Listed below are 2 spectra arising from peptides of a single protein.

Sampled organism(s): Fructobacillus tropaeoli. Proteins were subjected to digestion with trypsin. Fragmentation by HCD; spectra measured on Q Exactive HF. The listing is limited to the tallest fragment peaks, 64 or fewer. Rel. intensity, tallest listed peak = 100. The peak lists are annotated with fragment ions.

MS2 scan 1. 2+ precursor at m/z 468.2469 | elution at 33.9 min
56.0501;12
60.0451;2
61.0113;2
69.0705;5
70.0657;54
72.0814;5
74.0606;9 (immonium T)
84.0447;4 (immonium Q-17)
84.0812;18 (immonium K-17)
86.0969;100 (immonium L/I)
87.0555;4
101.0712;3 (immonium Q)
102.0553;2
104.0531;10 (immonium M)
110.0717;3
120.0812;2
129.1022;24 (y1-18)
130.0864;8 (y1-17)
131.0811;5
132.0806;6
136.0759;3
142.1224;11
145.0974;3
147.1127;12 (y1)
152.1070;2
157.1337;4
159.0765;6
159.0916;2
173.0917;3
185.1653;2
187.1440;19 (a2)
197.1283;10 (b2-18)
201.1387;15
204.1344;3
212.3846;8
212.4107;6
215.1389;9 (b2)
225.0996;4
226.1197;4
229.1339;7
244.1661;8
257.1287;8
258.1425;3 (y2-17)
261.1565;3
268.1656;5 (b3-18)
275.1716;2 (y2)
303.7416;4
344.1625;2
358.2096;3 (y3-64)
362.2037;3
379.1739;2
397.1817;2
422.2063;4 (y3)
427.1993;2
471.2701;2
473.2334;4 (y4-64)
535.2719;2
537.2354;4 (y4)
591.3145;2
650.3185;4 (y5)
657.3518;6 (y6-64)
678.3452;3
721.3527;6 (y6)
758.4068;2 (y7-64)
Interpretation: ITALDM[Oxidation]QK
Confidence in the match: 99%

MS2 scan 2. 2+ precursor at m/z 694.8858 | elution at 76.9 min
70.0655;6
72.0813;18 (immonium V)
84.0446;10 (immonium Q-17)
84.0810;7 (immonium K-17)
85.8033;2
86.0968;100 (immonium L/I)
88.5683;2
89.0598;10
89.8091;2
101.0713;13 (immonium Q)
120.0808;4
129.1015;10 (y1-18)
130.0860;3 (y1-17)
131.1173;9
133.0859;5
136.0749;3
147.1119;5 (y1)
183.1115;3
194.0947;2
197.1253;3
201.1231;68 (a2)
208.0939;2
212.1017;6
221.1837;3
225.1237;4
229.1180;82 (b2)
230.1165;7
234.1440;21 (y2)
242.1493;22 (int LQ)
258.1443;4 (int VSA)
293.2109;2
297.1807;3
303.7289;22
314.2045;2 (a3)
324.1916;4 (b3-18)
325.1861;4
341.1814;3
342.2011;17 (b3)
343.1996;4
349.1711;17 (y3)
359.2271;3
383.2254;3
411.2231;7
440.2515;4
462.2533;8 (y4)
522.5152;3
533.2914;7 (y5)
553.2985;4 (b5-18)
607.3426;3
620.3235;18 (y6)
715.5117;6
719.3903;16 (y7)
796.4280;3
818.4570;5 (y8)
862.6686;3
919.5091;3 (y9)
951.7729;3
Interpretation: DLLQTVVSAIDSK
Confidence in the match: 99%

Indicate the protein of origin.
Ribosomal silencing factor RsfS (rsfS, A0A3F3HBU2).

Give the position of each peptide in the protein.
DLLQTVVSAIDSK (8-20), ITALDMQK (25-32).

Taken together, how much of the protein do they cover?
The sequence coverage is 21 of 124 residues, equal to 17%.